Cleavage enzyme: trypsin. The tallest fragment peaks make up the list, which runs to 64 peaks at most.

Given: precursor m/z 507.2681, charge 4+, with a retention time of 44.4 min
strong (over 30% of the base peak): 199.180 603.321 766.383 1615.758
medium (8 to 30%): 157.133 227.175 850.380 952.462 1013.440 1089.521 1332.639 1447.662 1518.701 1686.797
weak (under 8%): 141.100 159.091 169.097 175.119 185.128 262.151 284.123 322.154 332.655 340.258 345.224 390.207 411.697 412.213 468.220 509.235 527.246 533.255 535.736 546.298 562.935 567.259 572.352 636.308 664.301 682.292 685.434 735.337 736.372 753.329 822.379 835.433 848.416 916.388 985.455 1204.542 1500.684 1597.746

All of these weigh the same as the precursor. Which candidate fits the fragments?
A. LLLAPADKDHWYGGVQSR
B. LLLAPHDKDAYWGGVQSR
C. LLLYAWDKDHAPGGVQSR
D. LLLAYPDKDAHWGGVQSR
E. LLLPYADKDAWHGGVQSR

Answer: A
Counting the matched b and y ions gives 17 for A, 12 for B, 9 for C, 10 for D and 9 for E.

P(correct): 99%
Fragment ions: 1615.758 = y14; 199.180 = a2; 603.321 = y6; 766.383 = y7; 1518.701 = y13; 227.175 = b2; 1686.797 = y15; 1089.521 = y9; 952.462 = y8; 1447.662 = y12; 1332.639 = y11; 157.133 = LA-CO internal; 159.091 = imm(W); 664.301 = PADKDH internal; 1597.746 = y14-H2O; 1204.542 = y10; 546.298 = y5; 390.207 = y3; 185.128 = LA internal; 169.097 = AP internal; 284.123 = PAD internal; 527.246 = PADKD internal; 175.119 = y1; 562.935 = y15+++; 262.151 = y2; 468.220 = y8-NH3++; 340.258 = b3; 1500.684 = y13-H2O